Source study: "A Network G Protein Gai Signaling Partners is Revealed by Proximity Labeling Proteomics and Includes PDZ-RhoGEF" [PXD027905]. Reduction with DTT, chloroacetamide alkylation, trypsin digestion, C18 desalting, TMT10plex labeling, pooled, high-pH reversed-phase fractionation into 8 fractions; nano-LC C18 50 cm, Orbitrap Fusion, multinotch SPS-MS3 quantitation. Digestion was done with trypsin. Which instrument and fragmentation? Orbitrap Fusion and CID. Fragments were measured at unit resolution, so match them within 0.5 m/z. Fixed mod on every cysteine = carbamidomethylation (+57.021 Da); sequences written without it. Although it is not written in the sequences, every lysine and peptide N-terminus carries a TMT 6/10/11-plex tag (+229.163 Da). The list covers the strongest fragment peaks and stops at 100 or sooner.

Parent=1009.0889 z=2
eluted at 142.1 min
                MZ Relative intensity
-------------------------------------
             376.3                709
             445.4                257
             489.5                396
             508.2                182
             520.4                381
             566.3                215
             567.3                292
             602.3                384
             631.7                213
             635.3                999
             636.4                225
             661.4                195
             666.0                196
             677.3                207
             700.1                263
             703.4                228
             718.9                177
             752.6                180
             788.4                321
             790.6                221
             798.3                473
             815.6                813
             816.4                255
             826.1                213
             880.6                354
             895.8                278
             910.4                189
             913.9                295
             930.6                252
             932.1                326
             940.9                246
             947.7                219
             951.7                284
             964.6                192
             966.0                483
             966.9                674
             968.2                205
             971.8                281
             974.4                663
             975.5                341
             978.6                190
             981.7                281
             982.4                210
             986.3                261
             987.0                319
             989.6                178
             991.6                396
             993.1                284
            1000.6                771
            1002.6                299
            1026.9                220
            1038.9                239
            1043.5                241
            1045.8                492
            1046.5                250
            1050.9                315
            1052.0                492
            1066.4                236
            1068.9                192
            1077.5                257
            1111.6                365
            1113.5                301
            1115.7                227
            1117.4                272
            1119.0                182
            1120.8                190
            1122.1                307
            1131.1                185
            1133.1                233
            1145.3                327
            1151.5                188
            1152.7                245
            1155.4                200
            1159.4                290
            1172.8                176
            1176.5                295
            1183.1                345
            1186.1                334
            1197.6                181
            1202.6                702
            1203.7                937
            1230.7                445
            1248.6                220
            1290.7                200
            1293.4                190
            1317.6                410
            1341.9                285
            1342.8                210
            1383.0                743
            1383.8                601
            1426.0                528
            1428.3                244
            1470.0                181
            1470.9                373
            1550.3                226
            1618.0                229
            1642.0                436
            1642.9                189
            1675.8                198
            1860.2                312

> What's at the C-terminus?
Lysine (K).

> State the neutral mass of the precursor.
2016.163 Da, the result of (m/z minus 1.00728) times 2.

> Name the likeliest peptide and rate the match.
GNFSPLELDNVLLK 0.99

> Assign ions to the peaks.
376.3 is y1 | 489.5 is y2 | 602.3 is y3 | 815.6 is y5 | 930.6 is y6 | 1043.5 is y7 | 1172.8 is y8 | 1383.0 is y10 | 1470.0 is y11 | 635.3 is b4 | 974.4 is b7 | 1202.6 is b9 | 1642.0 is b13 | 520.4 is a3 | 636.4 is b4 M+1 | 816.4 is y5 M+1 | 975.5 is b7 M+1 | 1383.8 is y10 M+1 | 1642.9 is b13 M+1

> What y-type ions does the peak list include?
y1, y2, y3, y5, y6, y7, y8, y10 and y11.

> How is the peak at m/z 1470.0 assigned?
That peak, m/z 1470.0, is y11: the last 11 residues (SPLELDNVLLK), charge 1+.

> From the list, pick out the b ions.
b4, b7, b9 and b13.